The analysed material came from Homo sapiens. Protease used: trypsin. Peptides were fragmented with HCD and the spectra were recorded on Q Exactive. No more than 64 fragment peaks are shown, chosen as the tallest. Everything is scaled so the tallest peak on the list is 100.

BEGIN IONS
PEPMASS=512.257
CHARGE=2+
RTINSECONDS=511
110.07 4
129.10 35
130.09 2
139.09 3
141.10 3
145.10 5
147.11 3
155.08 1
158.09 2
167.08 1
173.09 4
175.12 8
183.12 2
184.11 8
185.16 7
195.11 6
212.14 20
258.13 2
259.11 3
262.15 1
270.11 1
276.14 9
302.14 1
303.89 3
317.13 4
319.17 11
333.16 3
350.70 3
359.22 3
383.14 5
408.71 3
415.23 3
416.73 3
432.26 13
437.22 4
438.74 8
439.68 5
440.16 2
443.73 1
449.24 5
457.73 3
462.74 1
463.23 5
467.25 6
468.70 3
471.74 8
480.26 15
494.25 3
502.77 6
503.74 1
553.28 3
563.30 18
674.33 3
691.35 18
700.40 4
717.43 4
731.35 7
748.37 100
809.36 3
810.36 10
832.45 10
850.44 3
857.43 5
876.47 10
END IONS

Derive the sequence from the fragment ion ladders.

The precursor at m/z 512.257 with charge 2+ has a neutral mass of 1022.499 Da.

Here is the y series, read from the C-terminus and starting from water plus a proton (19.018):
y1 175.12: +156.10 = R
y2 262.15: +87.03 = S
y3 319.17: +57.02 = G
y4 432.26: +113.09 = L/I
y5 563.30: +131.04 = M
y6 691.35: +128.05 = Q
y7 748.37: +57.02 = G
y8 876.47: +128.10 = K
The gap from the last y ion to the whole peptide (MH+) is 147.04, which corresponds to M(+15.99)

Take a proton (1.007) as the start and read the b series from the N-terminus:
b2 276.14: +275.13 = possibly F + Q, or K + M(+15.99)
b3 333.16: +57.02 = G

The peptide matched here is M(+15.99)KGQMLGSR; its mass is calculated as 1022.500 Da. The masses do not tell L from I, so that choice is not read from the ladders.

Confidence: secure, 99%
Assigned peaks: 175.12 -> y1 | 262.15 -> y2 | 319.17 -> y3 | 432.26 -> y4 | 563.30 -> y5 | 691.35 -> y6 | 748.37 -> y7 | 876.47 -> y8 | 438.74 -> y8++ | 276.14 -> b2 | 333.16 -> b3 | 158.09 -> y1-NH3 | 302.14 -> y3-NH3 | 415.23 -> y4-NH3 | 674.33 -> y6-NH3 | 731.35 -> y7-NH3 | 212.14 -> b2-CH4SO | 258.13 -> b2-H2O | 259.11 -> b2-NH3 | 480.26 -> prec-CH4SO++ | 503.74 -> prec-NH3++ | 317.13 -> int GQM